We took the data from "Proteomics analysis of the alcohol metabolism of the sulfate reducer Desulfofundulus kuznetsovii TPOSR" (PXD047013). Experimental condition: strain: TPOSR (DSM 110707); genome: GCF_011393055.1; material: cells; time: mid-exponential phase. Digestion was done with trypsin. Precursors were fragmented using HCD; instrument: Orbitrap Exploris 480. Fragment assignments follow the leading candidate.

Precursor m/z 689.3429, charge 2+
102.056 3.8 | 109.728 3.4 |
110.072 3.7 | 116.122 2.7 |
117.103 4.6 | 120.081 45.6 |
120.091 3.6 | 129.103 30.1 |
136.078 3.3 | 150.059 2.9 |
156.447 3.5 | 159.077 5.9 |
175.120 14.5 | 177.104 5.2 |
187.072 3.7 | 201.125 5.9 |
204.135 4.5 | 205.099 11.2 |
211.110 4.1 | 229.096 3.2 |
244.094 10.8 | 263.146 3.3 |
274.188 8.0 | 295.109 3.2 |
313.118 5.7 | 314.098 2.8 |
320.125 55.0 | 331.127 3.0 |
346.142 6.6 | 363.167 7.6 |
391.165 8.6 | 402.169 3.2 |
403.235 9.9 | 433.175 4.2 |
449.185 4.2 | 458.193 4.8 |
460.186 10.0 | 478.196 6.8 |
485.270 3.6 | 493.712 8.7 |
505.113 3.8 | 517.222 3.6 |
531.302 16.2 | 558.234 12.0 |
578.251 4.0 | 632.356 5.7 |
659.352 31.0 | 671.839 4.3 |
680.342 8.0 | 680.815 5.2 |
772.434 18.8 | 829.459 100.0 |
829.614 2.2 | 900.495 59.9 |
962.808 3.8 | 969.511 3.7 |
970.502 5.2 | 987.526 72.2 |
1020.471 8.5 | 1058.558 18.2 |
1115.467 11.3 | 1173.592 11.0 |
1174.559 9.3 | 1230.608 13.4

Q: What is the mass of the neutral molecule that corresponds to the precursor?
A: The m/z less the proton mass (1.00728), all multiplied by 2, is 1376.671 Da.

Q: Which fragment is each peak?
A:
829.459 → y(7)+
987.526 → y(9)+
900.495 → y(8)+
320.125 → b(3)+
120.081 → imm F
659.352 → y(5)+
772.434 → y(6)+
1058.558 → y(10)+
175.120 → y(1)+
1230.608 → y(12)+
205.099 → b(2)+
1173.592 → y(11)+
244.094 → int GDA
460.186 → b(5)-H2O+
403.235 → y(3)+
391.165 → b(4)+
680.342 → prec-H2O++
274.188 → y(2)+
363.167 → a(4)+
478.196 → b(5)+
159.077 → int AS
177.104 → a(2)+
970.502 → y(9)-NH3+
102.056 → imm E
969.511 → y(9)-H2O+
187.072 → int DA
331.127 → int GDAS

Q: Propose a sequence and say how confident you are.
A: FGDASAGLQQEVR [firm, 99%]

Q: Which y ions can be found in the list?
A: y1, y2, y3, y5, y6, y7, y8, y9, y10, y11 and y12.

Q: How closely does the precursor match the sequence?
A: The m/z calculates to 689.3415, so the error is +2.0 ppm.

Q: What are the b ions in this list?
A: b2, b3, b4 and b5.

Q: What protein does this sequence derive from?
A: Putative transposase, YhgA-like (SAMN02745219_03524, A0A1M6MTU8, Desulfofundulus thermosubterraneus), residues 303 to 315.